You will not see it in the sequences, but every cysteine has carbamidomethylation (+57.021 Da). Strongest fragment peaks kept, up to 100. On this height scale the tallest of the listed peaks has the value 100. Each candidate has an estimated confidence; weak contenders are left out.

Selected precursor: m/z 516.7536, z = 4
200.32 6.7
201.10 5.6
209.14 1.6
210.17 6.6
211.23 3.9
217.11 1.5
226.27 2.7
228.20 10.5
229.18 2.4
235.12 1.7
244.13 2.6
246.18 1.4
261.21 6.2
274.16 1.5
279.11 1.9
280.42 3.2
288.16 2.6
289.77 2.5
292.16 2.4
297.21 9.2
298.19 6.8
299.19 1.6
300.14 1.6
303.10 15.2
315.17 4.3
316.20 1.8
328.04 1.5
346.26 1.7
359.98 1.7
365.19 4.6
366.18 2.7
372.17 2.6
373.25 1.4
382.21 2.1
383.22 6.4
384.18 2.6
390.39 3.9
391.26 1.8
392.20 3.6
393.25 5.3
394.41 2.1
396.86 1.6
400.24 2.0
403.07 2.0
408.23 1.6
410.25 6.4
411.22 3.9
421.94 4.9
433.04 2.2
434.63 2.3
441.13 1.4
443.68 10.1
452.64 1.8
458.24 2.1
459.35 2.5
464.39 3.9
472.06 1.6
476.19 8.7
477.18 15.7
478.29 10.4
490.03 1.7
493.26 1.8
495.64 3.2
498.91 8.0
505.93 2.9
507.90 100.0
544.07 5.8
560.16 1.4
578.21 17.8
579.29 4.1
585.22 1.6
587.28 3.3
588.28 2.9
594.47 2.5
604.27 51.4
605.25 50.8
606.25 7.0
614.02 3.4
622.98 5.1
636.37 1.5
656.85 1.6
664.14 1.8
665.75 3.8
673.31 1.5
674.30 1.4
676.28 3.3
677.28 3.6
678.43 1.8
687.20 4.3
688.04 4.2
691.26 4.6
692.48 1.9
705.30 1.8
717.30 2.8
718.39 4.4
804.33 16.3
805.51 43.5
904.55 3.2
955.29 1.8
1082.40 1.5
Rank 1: YKPHGVCLMTGEITSENK [high]
Formula: C88H142N24O29S2
Calculated mass: 2062.9816 Da
Precursor mass error: +1.8 ppm
Share of listed intensity explained: 8%
Backbone bonds with an ion: 4 of 17
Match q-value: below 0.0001
Protein: Putative transition state regulator Abh (abh, P39758)
Organism: Bacillus subtilis
Neutral mass: 2062.985 Da
Labelled peaks:
261.21  y2
477.18  y4
578.21  y5
691.26  y6
579.29  y5 isotope

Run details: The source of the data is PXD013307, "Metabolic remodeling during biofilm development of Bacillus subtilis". Sample from Bacillus subtilis subsp. subtilis NCIB 3610 = ATCC 6051 = DSM 10. Experimental condition: strain: NCIB 3610; material: pellicle biofilm cells; time: 28 h. Digested with trypsin. MS/MS fragmentation: HCD. Low-resolution MS/MS; allow 0.5 m/z on fragment masses.